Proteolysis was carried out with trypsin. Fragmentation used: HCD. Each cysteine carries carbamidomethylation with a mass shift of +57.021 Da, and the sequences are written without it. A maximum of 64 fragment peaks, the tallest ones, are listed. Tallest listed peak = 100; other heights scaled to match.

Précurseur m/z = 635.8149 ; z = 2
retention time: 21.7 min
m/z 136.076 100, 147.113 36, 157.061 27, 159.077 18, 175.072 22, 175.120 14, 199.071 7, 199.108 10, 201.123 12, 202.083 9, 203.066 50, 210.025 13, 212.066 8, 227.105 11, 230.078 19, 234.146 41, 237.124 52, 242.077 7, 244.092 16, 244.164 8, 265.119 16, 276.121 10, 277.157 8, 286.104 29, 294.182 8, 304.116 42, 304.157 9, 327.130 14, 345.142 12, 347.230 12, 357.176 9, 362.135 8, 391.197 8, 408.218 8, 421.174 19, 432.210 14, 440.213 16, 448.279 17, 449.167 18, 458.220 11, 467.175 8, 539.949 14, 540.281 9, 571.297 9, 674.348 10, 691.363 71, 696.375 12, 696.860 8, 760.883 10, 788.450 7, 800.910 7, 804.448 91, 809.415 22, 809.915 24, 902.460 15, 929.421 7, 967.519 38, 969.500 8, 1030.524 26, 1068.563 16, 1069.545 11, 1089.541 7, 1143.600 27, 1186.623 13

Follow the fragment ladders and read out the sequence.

Precursor: m/z 635.8149; charge: 2+; neutral mass: 1269.615 Da.

Stepping through the y ions from the C-terminus, beginning from water plus a proton (19.018):
y1 147.113: +128.095 = K
y2 234.146: +87.033 = S
y3 347.230: +113.084 = L/I
y4 448.279: +101.049 = T
y6 691.363: +243.084 = possibly D + Q, or E + N, or G + W (order not shown)
y7 804.448: +113.085 = L/I
y8 967.519: +163.071 = Y
y9 1068.563: +101.044 = T
Beyond the last y ion, up to the whole peptide (MH+): 202.06 = possibly A + M, or D + S (order not shown)

From the N-terminus, the b series, with one proton (1.007) as its origin:
b2 203.066: +202.059 = possibly A + M, or D + S (order not shown)
b3 304.116: +101.050 = T
b4 467.175: +163.059 = Y

Together the steps give {202.059}TYL{243.084}TLSK, with each open stretch written as its mass. Any L could be I.

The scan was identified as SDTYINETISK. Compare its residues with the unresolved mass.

202.059 Da is SD, whose residues add up to 202.059.
243.084 Da is NE, whose residues add up to 243.086.
Calculated mass 1269.609 Da; observed 1269.615 Da.

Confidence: confident
Ions assigned:
ion	m/z
imm. Y	136.076
y1	147.113
a2	175.072
internal-IS	201.123
b2	203.066
y2	234.146
internal-TY-CO	237.124
internal-NE	244.092
internal-TY	265.119
a3	276.121
internal-YI	277.157
b3-H2O	286.104
b3	304.116
internal-NET-H2O	327.130
internal-NET	345.142
y3	347.230
internal-INE	357.176
internal-YIN	391.197
y4	448.279
b4-H2O	449.167
b4	467.175
y6	691.363
y7	804.448
y8	967.519
y9	1068.563